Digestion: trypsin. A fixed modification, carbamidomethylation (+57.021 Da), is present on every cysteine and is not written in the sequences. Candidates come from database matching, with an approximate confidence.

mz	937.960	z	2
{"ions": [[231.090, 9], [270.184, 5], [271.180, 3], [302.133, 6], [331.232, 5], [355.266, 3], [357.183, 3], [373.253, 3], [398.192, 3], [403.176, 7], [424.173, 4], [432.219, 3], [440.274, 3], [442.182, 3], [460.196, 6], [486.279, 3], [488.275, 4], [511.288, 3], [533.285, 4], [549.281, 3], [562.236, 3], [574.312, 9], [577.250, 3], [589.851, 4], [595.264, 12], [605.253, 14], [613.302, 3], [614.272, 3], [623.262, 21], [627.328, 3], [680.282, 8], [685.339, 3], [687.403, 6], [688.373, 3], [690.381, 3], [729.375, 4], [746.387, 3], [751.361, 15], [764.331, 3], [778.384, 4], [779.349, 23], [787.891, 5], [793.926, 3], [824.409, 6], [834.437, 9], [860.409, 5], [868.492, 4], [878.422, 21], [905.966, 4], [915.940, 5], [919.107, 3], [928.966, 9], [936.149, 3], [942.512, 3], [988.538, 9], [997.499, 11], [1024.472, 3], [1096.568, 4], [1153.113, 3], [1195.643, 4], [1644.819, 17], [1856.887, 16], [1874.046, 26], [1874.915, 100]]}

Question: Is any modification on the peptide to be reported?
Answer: Yes: oxidation on M11.

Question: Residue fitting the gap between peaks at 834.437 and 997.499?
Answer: The gap amounts to 163.062; the matching residue is tyrosine (Y) at residue mass 163.063.

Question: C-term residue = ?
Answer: Lysine, i.e. K.

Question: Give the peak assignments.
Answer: 331.232 (y3 +IAK), 574.312 (y5 +NE), 687.403 (y6 +L), 834.437 (y7 +M(+15.99)), 997.499 (y8 +Y), 1096.568 (y9 +V), 1195.643 (y10 +V), 1644.819 (y15), 302.133 (b3 +TEA), 403.176 (b4 +T), 460.196 (b5 +G), 623.262 (b6 +Y), 680.282 (b7 +G), 779.349 (b8 +V), 878.422 (b9 +V), 778.384 (y14-H2O++), 442.182 (b5-H2O), 605.253 (b6-H2O), 860.409 (b9-H2O), 595.264 (a6), 751.361 (a8), 928.966 (precursor-H2O++), 1874.915 (precursor)

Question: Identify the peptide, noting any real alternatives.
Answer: TEATGYGVVYM(+15.99)LNEIAK - 99%

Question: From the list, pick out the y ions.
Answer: y3, y5, y6, y7, y8, y9, y10 and y15.